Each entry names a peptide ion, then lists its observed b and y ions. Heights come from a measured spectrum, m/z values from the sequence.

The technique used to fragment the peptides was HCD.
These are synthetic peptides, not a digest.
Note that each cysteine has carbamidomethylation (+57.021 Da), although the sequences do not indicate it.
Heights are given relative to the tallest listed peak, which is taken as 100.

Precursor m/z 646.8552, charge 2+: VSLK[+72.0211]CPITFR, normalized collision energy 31
633.372 100 [y5]; 187.108 22 [b2]; 175.119 20 [y1]; 423.235 15 [y3]; 500.308 11 [b4];
322.187 6 [y2]; 536.319 3 [y4]; 757.391 3 [b6]; 559.799 2 [b9^2]; 793.403 1 [y6];
660.339 1 [b5]; 317.190 1 [y5^2]; 1193.635 1 [y9]; 1106.603 1 [y8]

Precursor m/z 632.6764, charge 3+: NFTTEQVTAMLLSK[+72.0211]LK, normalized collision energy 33
262.119 100 [b2]; 660.429 74 [y5]; 547.345 61 [y4]; 773.513 44 [y6]; 904.554 37 [y7];
1076.638 27 [y9]; 975.591 24 [y8]; 260.197 23 [y2]; 460.313 19 [y3]; 147.113 18 [y1];
721.315 11 [b6]; 992.468 9 [b9]; 820.384 8 [b7]; 363.166 6 [b3]

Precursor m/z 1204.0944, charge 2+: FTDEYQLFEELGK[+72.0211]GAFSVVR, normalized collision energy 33
1510.790 100 [y13]; 992.552 94 [y9]; 1363.722 78 [y12]; 735.415 62 [y7]; 1623.874 53 [y14];
1105.636 53 [y10]; 1234.679 53 [y11]; 175.119 30 [y1]; 460.288 26 [y4]; 935.531 25 [y8];
493.193 22 [b4]; 364.150 20 [b3]; 607.356 20 [y5]; 1751.933 16 [y15]; 274.187 14 [y2];
249.123 11 [b2]; 678.393 11 [y6]; 373.256 11 [y3]; 656.256 10 [b5]; 897.399 10 [b7];
784.315 10 [b6]; 1044.467 4 [b8]; 1914.996 4 [y16]; 1173.510 4 [b9]

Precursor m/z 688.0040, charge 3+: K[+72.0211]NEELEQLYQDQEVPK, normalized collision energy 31
244.166 100 [y2]; 147.113 83 [y1]; 688.838 81 [y11^2]; 715.362 56 [y6]; 1006.484 43 [y8];
686.336 43 [b5]; 843.421 39 [y7]; 573.251 27 [b4]; 943.437 24 [b7]; 472.222 14 [b7^2];
343.234 14 [y3]; 874.423 12 [y14^2]; 444.209 9 [b3]; 315.166 9 [b2]; 815.378 9 [b6];
1219.584 6 [b9]; 1056.521 5 [b8]; 408.193 5 [b6^2]; 358.185 4 [y6^2]; 1247.627 4 [y10];
343.671 4 [b5^2]; 610.296 3 [b9^2]; 472.277 3 [y4]; 674.325 3 [b10^2]; 1119.568 2 [y9];
745.380 1 [y12^2]

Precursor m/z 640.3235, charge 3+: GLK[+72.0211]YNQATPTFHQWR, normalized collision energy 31
971.485 100 [y7]; 371.229 65 [b3]; 486.246 41 [y7^2]; 1072.532 35 [y8]; 171.113 32 [b2];
175.119 29 [y1]; 1143.569 26 [y9]; 489.257 24 [y3]; 626.316 24 [y4]; 773.384 16 [y5];
774.871 16 [y12^2]; 361.198 16 [y2]; 693.339 15 [y11^2]; 536.770 12 [y8^2]; 874.432 12 [y6];
388.701 10 [b6^2]; 313.662 10 [y4^2]; 572.288 8 [y9^2]; 636.318 7 [y10^2]; 847.431 6 [b7];
776.394 5 [b6]; 437.720 5 [y6^2]; 534.292 4 [b4]; 245.132 4 [y3^2]; 387.196 4 [y5^2];
1146.579 3 [b10]; 1271.628 2 [y10]; 874.929 2 [y13^2]; 324.671 1 [b5^2]; 931.471 1 [y14^2];
648.335 1 [b5]; 1385.671 1 [y11]; 424.219 1 [b7^2]

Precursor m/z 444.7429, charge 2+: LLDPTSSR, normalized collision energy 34
547.283 100 [y5]; 662.310 27 [y6]; 227.175 11 [b2]; 274.145 9 [y5^2]; 175.119 9 [y1];
450.231 7 [y4]; 775.394 6 [y7]; 349.183 5 [y3]; 342.202 3 [b3]; 262.151 1 [y2]

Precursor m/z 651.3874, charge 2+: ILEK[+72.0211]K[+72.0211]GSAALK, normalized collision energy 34
1075.599 100 [y9]; 546.325 79 [y6]; 746.441 71 [y7]; 946.557 52 [y8]; 227.175 39 [b2];
147.113 36 [y1]; 1188.683 25 [y10]; 489.303 18 [y5]; 260.197 17 [y2]; 473.782 16 [y8^2];
331.234 12 [y3]; 402.271 9 [y4]; 356.218 8 [b3]; 556.334 6 [b4]; 538.303 5 [y9^2];
594.845 5 [y10^2]; 1042.578 3 [b9]

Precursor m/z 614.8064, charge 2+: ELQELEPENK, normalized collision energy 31
487.251 100 [y4]; 147.113 56 [y1]; 858.420 36 [y7]; 261.156 35 [y2]; 371.193 26 [b3];
616.294 26 [y5]; 729.378 22 [y6]; 243.134 19 [b2]; 986.479 15 [y8]; 500.235 12 [b4];
390.198 6 [y3]; 1099.563 4 [y9]; 613.319 2 [b5]; 365.193 2 [y6^2]

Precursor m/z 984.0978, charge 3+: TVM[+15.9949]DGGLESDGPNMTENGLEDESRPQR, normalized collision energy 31
965.440 100 [y17^2]; 1066.469 34 [y19^2]; 1302.067 25 [y24^2]; 201.123 21 [b2]; 1244.554 19 [y23^2];
1130.990 19 [y20^2]; 1187.532 18 [y21^2]; 175.119 15 [y1]; 400.230 12 [y3]; 348.159 10 [b3];
936.929 10 [y16^2]; 772.406 10 [y6]; 765.861 8 [y13^2]; 1022.953 6 [y18^2]; 831.381 6 [y14^2];
1375.585 6 [y25^2]; 577.229 5 [b6]; 690.313 4 [b7]; 1216.043 3 [y22^2]; 715.337 3 [y12^2];
650.816 3 [y11^2]; 1016.476 2 [y8]; 520.207 2 [b5]; 322.185 2 [y5^2]; 593.794 2 [y10^2];
508.741 2 [y8^2]; 643.363 2 [y5]; 1775.798 1 [y15]; 819.355 1 [b8]; 1821.727 1 [b18]

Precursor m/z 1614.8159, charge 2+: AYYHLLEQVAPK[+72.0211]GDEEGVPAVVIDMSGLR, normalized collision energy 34
648.314 100 [b5]; 535.230 90 [b4]; 563.297 88 [y5]; 1157.635 62 [y11]; 761.398 53 [b6];
1018.499 51 [b8]; 890.441 46 [b7]; 1117.568 33 [b9]; 1188.605 24 [b10]; 1571.810 20 [y15];
1313.725 18 [y13]; 678.324 16 [y6]; 175.119 13 [y1]; 791.408 12 [y7]; 432.257 10 [y4];
1442.767 8 [y14]; 989.545 8 [y9]; 1743.858 8 [y17]; 235.108 5 [b2]; 345.224 5 [y3];
1256.703 5 [y12]; 1060.582 3 [y10]; 398.171 3 [b3]; 1686.837 3 [y16]; 872.433 2 [y17^2];
1943.974 2 [y18]; 288.203 2 [y2]; 1657.822 2 [b14]; 1485.774 1 [b12]

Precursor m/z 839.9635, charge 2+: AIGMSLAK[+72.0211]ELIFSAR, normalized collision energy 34
1106.620 100 [y9]; 1306.737 67 [y11]; 1035.583 64 [y8]; 242.150 52 [b3]; 835.467 47 [y7];
1219.704 37 [y10]; 1494.798 37 [y13]; 480.257 33 [y4]; 706.425 28 [y6]; 175.119 28 [y1];
593.341 27 [y5]; 185.128 18 [b2]; 333.188 18 [y3]; 246.156 6 [y2]; 1437.777 5 [y12];
460.222 5 [b5]

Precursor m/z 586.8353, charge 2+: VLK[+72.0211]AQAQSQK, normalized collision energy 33
760.395 100 [y7]; 960.511 71 [y8]; 413.276 28 [b3]; 689.358 28 [y6]; 561.299 26 [y5];
362.203 22 [y3]; 480.759 20 [y8^2]; 537.301 14 [y9^2]; 213.160 13 [b2]; 490.262 11 [y4];
147.113 9 [y1]; 1073.595 6 [y9]; 342.208 4 [b6^2]; 275.171 4 [y2]; 484.313 3 [b4]